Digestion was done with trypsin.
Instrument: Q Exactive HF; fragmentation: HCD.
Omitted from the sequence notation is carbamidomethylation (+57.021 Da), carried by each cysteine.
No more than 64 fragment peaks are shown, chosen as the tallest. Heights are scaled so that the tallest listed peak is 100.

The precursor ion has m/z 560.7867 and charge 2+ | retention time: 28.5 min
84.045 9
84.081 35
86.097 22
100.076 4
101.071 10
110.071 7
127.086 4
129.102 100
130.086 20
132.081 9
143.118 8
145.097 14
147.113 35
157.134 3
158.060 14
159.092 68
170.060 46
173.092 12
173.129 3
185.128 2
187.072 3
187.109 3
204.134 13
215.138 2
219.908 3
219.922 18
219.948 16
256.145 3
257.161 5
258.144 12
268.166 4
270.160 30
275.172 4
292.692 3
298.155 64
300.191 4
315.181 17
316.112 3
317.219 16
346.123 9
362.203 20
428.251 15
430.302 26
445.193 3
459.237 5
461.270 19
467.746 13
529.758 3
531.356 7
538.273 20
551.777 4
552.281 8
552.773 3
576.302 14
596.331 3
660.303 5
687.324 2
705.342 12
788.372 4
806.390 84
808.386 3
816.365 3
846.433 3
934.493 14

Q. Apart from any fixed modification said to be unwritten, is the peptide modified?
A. None to report.

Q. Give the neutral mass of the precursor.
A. The neutral mass is 1119.559 Da, from (m/z − 1.00728) × 2.

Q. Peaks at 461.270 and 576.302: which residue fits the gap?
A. Gap: 115.032 | Match: aspartate (D) | Residue mass: 115.027

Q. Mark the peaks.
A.
y_1 +K	147.113
y_2 +Q	275.172
y_3 +S	362.203
y_4 +V	461.270
y_5 +D	576.302
y_6 +E	705.342
y_7 +T	806.390
y_8 +K	934.493
y_8 2+	467.746
b_2 +WK	315.181
b_5 +TED	660.303
y_1-H2O	129.102
y_1-NH3	130.086
y_2-H2O	257.161
y_2-NH3	258.144
y_7-H2O	788.372
y_8-NH3 2+	459.237
b_2-NH3	298.155
precursor-H2O 2+	551.777
int VS	187.109
int TED	346.123
int TEDV	445.193
imm. E-H2O	84.045
imm. K-NH3	84.081
imm. Q	101.071
imm. W	159.092

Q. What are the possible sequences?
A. WKTEDVSQK
Match confidence: confident